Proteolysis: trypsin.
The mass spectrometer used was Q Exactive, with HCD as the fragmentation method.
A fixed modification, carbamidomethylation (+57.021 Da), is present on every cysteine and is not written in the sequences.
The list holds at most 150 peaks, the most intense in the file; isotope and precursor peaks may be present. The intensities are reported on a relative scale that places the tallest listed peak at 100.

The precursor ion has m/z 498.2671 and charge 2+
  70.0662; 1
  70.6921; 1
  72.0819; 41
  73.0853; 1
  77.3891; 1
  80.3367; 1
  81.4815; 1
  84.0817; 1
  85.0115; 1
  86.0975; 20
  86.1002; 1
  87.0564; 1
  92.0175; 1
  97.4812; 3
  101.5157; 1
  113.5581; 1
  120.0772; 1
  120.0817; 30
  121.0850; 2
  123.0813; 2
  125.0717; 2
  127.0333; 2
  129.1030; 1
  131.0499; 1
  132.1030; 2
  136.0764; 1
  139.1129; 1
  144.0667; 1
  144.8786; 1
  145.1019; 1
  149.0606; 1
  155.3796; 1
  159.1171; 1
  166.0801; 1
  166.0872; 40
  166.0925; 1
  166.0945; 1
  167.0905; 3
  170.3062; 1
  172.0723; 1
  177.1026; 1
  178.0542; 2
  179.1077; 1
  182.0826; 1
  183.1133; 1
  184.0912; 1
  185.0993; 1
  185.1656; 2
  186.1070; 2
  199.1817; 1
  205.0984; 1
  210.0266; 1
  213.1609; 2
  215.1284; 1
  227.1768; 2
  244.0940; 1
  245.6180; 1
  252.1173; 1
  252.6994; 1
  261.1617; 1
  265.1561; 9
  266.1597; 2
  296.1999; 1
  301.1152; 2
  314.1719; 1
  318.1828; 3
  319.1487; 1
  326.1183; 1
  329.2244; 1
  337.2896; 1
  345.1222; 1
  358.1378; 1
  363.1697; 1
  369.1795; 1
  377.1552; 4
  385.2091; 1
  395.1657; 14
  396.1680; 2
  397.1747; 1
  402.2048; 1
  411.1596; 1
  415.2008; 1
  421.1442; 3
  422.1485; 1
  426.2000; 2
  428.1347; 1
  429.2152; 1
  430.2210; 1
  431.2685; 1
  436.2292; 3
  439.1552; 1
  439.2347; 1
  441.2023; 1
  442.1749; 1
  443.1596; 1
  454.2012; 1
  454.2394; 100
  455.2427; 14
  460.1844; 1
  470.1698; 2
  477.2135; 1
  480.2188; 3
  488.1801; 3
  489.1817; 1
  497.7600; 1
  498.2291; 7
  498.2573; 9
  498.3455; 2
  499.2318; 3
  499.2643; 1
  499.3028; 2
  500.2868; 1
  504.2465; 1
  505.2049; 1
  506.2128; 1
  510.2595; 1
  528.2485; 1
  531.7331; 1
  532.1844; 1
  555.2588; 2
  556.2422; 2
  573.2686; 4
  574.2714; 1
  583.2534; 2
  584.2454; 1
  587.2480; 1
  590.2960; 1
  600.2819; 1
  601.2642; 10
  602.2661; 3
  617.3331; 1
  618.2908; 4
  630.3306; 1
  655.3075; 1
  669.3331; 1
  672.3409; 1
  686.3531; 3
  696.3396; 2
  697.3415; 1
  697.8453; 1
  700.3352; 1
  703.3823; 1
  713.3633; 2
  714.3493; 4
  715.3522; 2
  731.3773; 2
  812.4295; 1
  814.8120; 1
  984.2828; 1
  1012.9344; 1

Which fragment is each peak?
imm(V) = 72.0819, imm(V) isotope = 73.0853, imm(L/I) = 86.0975, a1+ = 87.0564, imm(F) = 120.0817, imm(F) isotope = 121.0850, y1+ = 166.0872, y1+ isotope = 167.0905, b2+ = 172.0723, internal GF-CO = 177.1026, internal LV-CO = 185.1656, internal LL-CO = 199.1817, internal GF = 205.0984, internal LV = 213.1609, internal LL = 227.1768, internal GEG = 244.0940, internal FL = 261.1617, y2+ = 265.1561, y2+ isotope = 266.1597, b3+ = 301.1152, internal GFL = 318.1828, b4+ = 358.1378, internal GFLL = 431.2685, a5+ = 477.2135, b5-NH3+ = 488.1801, b5-NH3+ isotope = 489.1817, b5+ = 505.2049, b5+ isotope = 506.2128, a6+ = 590.2960, b6-H2O+ = 600.2819, b6-NH3+ = 601.2642, b6-NH3+ isotope = 602.2661, b6+ = 618.2908, a7+ = 703.3823, b7-H2O+ = 713.3633, b7-NH3+ = 714.3493, b7-NH3+ isotope = 715.3522, b7+ = 731.3773, b8-H2O+ = 812.4295

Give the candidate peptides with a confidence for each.
NGEGFLLVF
Confidence: high

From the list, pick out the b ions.
b2, b3, b4, b5, b6 and b7.

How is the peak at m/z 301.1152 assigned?
Ion: b3+. m/z: 301.1152. Corresponds to the first 3 residues (NGE), charge 1+.

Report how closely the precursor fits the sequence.
+7.3 ppm, based on a calculated m/z of 498.2635.

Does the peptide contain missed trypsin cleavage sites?
Zero missed sites.